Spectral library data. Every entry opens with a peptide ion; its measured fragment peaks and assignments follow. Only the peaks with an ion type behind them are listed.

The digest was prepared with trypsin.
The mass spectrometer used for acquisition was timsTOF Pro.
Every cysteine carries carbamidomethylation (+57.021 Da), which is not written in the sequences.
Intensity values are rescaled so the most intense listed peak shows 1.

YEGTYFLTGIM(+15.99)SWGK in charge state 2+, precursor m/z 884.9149
265.117 0.16 <a2>
293.111 0.14 <b2>
350.132 0.07 <b3>
390.209 0.06 <y3>
423.186 0.12 <a4>
433.169 0.28 <b4-H2O>
451.179 0.17 <b4>
469.207 0.10 <int GTYF>
477.244 0.17 <y4>
586.248 0.22 <a5>
596.231 0.07 <b5-H2O>
614.240 0.06 <b5>
624.277 0.30 <y5>
730.382 0.13 <y7-CH4SO>
737.365 0.08 <y6>
738.858 0.07 <y13²⁺>
743.301 0.18 <b6-H2O>
761.310 0.19 <b6>
794.383 0.85 <y7>
831.430 0.14 <y8-CH4SO>
895.429 1.00 <y8>
957.431 0.19 <b8-H2O>
1008.508 0.56 <y9>
1091.583 0.13 <y10-CH4SO>
1155.579 0.67 <y10>
1768.815 0.67 <parent>
Certainty: 99%

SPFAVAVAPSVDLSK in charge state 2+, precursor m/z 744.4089
256.126 0.04 <int APS>
314.148 0.08 <b3-H2O>
332.159 0.26 <b3>
347.229 0.09 <y3>
399.187 0.12 <int PSVD>
403.196 0.54 <b4>
462.251 0.12 <y4>
474.267 0.19 <a5>
484.254 0.11 <b5-H2O>
486.266 0.05 <int PFAVA>
502.263 0.39 <b5>
512.268 0.10 <int PSVDL>
545.304 0.07 <a6>
555.288 0.09 <b6-H2O>
561.318 0.12 <y5>
573.301 0.45 <b6>
599.298 0.05 <int PSVDLS>
644.374 0.10 <a7>
654.364 0.10 <b7-H2O>
672.369 0.20 <b7>
798.429 0.04 <y8-H2O>
816.444 1.00 <y8>
897.496 0.07 <y9-H2O>
915.513 0.59 <y9>
986.546 0.93 <y10>
1085.616 0.18 <y11>
1086.618 0.24 <y11 iso1>
1156.648 0.16 <y12>
Certainty: 98%

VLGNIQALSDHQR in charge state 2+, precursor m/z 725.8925
625.370 0.06 <b6>
642.292 0.03 <y5>
667.854 0.07 <y12-NH3²⁺>
679.372 0.03 <b7-NH3>
717.377 0.12 <parent-NH3²⁺>
755.393 0.05 <y6>
808.402 0.02 <y7-H2O>
809.496 0.04 <b8>
826.420 0.28 <y7>
879.510 0.04 <b9-NH3>
954.478 0.10 <y8>
1067.562 0.06 <y9>
1238.620 0.03 <y11>
1450.778 1.00 <parent>
Certainty: 99%

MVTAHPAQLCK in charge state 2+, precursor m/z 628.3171
297.157 0.20 <int PAQ>
410.236 0.08 <int PAQL>
540.256 0.14 <b5>
548.285 0.30 <y4>
562.800 0.27 <y10²⁺>
619.314 0.14 <parent-H2O²⁺>
619.331 0.15 <y5>
716.371 1.00 <y6>
836.412 0.13 <b8>
924.464 0.19 <y8>
949.481 0.33 <b9>
1025.521 0.38 <y9>
1255.624 0.57 <parent>
Certainty: 99%